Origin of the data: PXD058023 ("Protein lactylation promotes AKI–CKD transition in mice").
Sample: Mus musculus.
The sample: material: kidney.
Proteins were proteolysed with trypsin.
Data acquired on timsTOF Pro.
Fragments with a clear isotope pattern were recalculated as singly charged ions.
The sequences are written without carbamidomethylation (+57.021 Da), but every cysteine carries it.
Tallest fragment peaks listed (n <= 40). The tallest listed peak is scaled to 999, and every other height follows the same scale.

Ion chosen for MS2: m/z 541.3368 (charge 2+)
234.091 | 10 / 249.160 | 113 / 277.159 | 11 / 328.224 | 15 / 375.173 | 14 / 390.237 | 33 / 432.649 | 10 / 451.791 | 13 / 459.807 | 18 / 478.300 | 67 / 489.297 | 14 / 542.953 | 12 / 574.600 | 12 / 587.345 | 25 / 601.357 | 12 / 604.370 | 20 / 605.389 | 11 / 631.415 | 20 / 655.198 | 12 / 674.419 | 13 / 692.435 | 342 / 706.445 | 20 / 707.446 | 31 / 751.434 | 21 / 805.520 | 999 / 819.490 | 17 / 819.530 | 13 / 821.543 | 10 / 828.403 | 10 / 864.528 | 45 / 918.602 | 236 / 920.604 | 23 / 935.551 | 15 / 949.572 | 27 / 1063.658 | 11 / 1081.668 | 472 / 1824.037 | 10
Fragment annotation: 478.300 = y4, 692.435 = y5, 805.520 = y6, 918.602 = y7, 459.807 = y7^2+, 277.159 = b2, 390.237 = b3, 604.370 = b4, 751.434 = b5, 864.528 = b6, 935.551 = b7, 587.345 = b4-NH3, 249.160 = a2, 1081.668 = precursor, 328.224 = int IK[+86.0368]
Best match: YLIK[+86.0368]FLAK (confidence 90%)
Mods: hydroxyisobutyrylation on K4; Elemental formula: C55H88N10O12; Share of listed intensity explained: 88%; From protein: Rho GTPase-activating protein 17 (Arhgap17, Q3UIA2); Protein positions: 377-384; Measured neutral mass: 1080.659 Da; Order taken from the database: none